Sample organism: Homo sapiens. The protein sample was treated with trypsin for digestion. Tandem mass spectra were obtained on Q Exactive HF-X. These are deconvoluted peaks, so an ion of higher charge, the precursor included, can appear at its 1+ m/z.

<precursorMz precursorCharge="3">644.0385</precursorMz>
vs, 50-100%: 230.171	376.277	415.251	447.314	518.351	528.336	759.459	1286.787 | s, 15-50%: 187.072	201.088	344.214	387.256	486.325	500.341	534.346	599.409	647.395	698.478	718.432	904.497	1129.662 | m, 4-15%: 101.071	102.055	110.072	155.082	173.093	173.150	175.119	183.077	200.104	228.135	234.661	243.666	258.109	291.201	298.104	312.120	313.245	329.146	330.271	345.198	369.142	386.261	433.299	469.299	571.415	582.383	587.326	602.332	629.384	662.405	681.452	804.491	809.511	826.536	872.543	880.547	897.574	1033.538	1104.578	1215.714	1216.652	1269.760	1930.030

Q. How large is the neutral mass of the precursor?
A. That works out to 1929.094 Da: (m/z − 1.00728) × 3.

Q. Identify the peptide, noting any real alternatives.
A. QK(tmt)IVQAEGEAEAAK(tmt)
Confidence: 99%
Other possibilities: none found

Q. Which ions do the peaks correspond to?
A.
101.071,a1
102.055,imm(E)
230.171,cleaved tag
234.661,b2-H2O 2+
243.666,b2 2+
258.109,internal AEG
291.201,b3-H2O 2+
329.146,internal QAE
376.277,y1
447.314,y2
469.299,b2-NH3
486.325,b2
500.341,y3-H2O
518.351,y3
571.415,a3
582.383,b3-NH3
599.409,b3
629.384,y4-H2O
647.395,y4
681.452,b4-NH3
698.478,b4
718.432,y5
809.511,b5-NH3
826.536,b5
880.547,b6-NH3
897.574,b6
904.497,y7
1033.538,y8
1104.578,y9